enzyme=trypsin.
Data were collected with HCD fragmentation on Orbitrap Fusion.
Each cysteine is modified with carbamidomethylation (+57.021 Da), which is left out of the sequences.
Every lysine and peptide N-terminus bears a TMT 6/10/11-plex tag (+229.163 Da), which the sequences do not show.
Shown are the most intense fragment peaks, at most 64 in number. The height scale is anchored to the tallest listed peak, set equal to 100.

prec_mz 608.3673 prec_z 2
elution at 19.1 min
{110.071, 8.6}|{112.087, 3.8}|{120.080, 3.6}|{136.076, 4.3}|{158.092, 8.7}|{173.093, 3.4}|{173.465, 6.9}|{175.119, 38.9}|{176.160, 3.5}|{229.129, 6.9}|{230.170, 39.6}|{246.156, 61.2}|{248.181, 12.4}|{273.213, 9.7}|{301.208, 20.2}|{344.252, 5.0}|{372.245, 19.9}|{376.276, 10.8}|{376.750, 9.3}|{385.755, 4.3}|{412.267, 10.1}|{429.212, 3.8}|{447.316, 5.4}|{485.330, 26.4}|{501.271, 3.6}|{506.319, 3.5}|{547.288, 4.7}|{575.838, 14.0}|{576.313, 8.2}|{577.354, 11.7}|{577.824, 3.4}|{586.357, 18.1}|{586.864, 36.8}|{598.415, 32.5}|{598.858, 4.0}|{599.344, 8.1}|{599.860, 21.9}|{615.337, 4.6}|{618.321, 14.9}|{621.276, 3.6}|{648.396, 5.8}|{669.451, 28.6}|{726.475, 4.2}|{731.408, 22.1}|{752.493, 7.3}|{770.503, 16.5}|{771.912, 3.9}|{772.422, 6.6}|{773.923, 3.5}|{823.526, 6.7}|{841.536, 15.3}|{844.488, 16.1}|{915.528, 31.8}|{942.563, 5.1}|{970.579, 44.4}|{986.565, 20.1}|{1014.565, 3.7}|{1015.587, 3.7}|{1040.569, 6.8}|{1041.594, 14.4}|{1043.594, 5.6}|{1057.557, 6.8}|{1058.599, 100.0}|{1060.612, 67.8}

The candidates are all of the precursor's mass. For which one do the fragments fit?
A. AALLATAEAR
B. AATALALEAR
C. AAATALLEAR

Pick A, AALLATAEAR.

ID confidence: 0.99
Ion assignments: [(175.119, "y1"), (246.156, "y2"), (547.288, "y5"), (618.321, "y6"), (731.408, "y7"), (844.488, "y8"), (915.528, "y9"), (301.208, "b1"), (372.245, "b2"), (485.330, "b3"), (598.415, "b4"), (669.451, "b5"), (770.503, "b6"), (841.536, "b7"), (970.579, "b8"), (158.092, "y1-NH3"), (229.129, "y2-NH3"), (429.212, "y4-NH3"), (752.493, "b6-H2O"), (823.526, "b7-H2O"), (273.213, "a1"), (344.252, "a2"), (599.860, "precursor-NH3²⁺"), (173.093, "internal-AT"), (112.087, "Imm-R-NH3"), (230.170, "whole tag")]